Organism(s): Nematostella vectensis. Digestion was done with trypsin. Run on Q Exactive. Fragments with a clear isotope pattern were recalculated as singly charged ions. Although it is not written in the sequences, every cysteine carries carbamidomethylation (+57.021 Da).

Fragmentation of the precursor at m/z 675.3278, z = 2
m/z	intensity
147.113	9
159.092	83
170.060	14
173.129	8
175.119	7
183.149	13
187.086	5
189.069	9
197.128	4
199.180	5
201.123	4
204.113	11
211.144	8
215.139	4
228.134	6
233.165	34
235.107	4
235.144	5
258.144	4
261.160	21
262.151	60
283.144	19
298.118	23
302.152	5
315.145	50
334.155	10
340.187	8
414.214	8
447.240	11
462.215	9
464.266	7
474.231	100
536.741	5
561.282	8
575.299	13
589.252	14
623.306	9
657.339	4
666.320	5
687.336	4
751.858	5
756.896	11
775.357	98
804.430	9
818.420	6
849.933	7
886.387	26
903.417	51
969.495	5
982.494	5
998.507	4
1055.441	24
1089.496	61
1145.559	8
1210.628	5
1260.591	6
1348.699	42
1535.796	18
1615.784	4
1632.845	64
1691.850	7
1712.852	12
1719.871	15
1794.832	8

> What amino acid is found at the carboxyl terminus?
Arginine, written R.

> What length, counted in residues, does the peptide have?
The peptide has 11 residues.

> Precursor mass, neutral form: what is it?
The expression (m/z − 1.00728) × 2 evaluates to 1348.641 Da.

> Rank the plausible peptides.
* LFWQVSDPDSR - almost certain

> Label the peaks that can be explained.
474.23 → y4
775.36 → y7
159.09 → W immonium
1089.50 → y9
262.15 → y2
903.42 → y8
315.15 → internal WQ
233.17 → a2
886.39 → y8-NH3
261.16 → b2
589.25 → y5
575.30 → b4
447.24 → b3
334.16 → internal FW
462.22 → internal FWQ
414.21 → internal WQV
561.28 → internal FWQV
175.12 → y1
228.13 → internal QV
536.74 → y9-NH3^2
666.32 → p-H2O^2
657.34 → b5-NH3

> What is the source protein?
Tripeptidyl-peptidase 1 (NEMVEDRAFT_v1g242624, A7S3J9), residues 75 to 85.

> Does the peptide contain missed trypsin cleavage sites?
Zero.